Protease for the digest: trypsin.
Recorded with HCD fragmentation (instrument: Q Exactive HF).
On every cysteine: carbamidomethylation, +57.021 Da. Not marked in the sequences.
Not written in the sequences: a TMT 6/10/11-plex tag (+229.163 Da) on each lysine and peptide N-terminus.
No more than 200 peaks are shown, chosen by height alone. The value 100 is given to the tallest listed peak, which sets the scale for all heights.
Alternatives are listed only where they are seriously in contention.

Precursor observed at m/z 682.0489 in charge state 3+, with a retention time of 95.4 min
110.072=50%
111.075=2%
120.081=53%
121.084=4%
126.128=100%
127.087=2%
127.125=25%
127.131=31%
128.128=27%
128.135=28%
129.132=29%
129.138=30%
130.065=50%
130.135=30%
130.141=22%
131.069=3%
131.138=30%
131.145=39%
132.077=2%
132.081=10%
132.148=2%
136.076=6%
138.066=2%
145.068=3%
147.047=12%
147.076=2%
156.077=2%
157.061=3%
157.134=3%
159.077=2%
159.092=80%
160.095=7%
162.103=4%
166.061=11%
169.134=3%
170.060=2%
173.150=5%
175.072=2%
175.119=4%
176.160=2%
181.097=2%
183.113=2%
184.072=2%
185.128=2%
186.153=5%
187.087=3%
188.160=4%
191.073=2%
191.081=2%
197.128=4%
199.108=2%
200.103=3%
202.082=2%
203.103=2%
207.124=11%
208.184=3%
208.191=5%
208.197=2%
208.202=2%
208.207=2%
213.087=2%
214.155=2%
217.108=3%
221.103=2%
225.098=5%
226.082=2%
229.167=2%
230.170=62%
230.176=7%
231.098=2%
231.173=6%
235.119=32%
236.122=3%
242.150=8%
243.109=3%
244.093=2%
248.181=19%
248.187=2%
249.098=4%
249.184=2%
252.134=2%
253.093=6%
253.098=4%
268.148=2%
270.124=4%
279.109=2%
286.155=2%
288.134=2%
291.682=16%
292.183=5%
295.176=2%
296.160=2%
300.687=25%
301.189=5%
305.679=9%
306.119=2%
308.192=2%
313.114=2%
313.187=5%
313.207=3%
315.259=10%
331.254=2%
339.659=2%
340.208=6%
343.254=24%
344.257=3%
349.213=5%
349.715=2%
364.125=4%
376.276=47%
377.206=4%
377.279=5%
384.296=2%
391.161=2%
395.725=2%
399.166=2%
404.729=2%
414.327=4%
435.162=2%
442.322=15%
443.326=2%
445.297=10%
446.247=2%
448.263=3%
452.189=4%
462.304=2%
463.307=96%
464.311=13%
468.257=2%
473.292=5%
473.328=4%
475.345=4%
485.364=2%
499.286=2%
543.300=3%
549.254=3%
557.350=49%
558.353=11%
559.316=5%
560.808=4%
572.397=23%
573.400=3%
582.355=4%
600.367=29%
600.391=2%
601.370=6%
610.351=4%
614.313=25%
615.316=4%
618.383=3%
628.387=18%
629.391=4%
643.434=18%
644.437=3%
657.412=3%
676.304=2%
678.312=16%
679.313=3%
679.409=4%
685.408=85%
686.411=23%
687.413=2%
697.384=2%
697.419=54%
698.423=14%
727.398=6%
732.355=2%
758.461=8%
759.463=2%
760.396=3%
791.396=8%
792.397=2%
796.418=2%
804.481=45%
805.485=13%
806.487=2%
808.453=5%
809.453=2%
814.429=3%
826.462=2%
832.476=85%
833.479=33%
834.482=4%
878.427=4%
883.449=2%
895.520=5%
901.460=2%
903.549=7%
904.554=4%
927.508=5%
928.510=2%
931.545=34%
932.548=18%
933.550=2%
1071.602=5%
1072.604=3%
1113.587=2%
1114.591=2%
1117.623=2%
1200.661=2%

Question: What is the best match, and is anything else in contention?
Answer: LVDAGFVWTEPHSK
P(correct): 99%
Other possibilities: none

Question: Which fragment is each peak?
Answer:
imm. H 110.072
imm. H isotope 111.075
imm. F 120.081
imm. F isotope 121.084
tag reporter 126.128
tag reporter 127.125
tag reporter 127.131
tag reporter 128.128
tag reporter 128.135
tag reporter 129.132
tag reporter 129.138
tag reporter 130.135
tag reporter 130.141
tag reporter 131.138
tag reporter 131.145
tag reporter isotope 132.148
imm. W 159.092
imm. W isotope 160.095
int(TE-CO) 203.103
int(PH-CO) 207.124
int(TE-H2O) 213.087
int(HS) 225.098
whole tag 230.170
int(TE) 231.098
whole tag isotope 231.173
int(PH) 235.119
int(PH) isotope 236.122
int(DAG) 244.093
int(WT-H2O) 270.124
int(VW) 286.155
int(WT) 288.134
y3-H2O(2+) 291.682
y3-H2O(2+) isotope 292.183
y3(2+) 300.687
y3(2+) isotope 301.189
a1 315.259
y4-H2O(2+) 340.208
b1 343.254
b1 isotope 344.257
y4(2+) 349.213
y4(2+) isotope 349.715
y1 376.276
y1 isotope 377.279
int(DAGF) 391.161
y5-H2O(2+) 404.729
a2 414.327
b2 442.322
b2 isotope 443.326
y2-H2O 445.297
y2 463.307
y2 isotope 464.311
b3 557.350
b3 isotope 558.353
y3-H2O 582.355
y3 600.367
a4 600.391
y3 isotope 601.370
b4 628.387
b4 isotope 629.391
a5 657.412
y4-H2O 679.409
b5 685.408
b5 isotope 686.411
b5 2nd isotope 687.413
y4 697.419
y4 isotope 698.423
a6 804.481
a6 isotope 805.485
a6 2nd isotope 806.487
y5-H2O 808.453
y5-H2O isotope 809.453
y5 826.462
b6 832.476
b6 isotope 833.479
b6 2nd isotope 834.482
a7 903.549
a7 isotope 904.554
y6 927.508
y6 isotope 928.510
b7 931.545
b7 isotope 932.548
b7 2nd isotope 933.550
y7 1113.587
y7 isotope 1114.591
b8 1117.623
b9-H2O 1200.661

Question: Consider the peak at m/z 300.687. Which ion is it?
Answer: m/z 300.687 is y3(2+): the last 3 residues (HSK), charge 2+.

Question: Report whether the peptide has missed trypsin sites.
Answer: It has none.

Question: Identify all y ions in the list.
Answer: y1, y2, y3, y4, y5, y6 and y7.

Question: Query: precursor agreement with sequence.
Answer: The computed m/z is 682.0471; the error is therefore +2.6 ppm.